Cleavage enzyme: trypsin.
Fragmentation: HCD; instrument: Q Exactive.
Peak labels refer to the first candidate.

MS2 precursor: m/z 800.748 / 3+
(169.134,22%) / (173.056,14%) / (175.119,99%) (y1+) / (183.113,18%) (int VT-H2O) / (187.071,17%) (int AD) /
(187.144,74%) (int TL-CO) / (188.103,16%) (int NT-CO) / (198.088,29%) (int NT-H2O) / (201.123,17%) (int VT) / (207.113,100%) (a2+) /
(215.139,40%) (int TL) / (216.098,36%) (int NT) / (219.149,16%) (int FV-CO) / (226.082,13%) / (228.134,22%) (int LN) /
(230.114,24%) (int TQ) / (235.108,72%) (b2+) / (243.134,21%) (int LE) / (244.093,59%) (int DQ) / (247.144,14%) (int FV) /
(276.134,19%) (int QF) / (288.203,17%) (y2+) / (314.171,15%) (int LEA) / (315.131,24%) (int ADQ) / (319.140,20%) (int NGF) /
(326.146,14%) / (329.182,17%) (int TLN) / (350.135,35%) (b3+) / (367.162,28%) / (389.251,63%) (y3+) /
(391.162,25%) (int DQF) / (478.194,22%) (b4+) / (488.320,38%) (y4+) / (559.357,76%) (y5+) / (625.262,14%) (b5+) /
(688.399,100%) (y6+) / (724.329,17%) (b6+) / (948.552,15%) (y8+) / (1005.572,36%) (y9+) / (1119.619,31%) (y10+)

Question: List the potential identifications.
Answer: YADQFVTLNTQNGFLEAVTLR
Confidence in the match: 0.99
Competing matches: none found

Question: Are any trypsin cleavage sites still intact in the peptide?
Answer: No site was missed.

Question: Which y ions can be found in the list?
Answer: y1, y2, y3, y4, y5, y6, y8, y9 and y10.

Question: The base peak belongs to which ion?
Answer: m/z 688.399 is y6+: the last 6 residues (EAVTLR), charge 1+.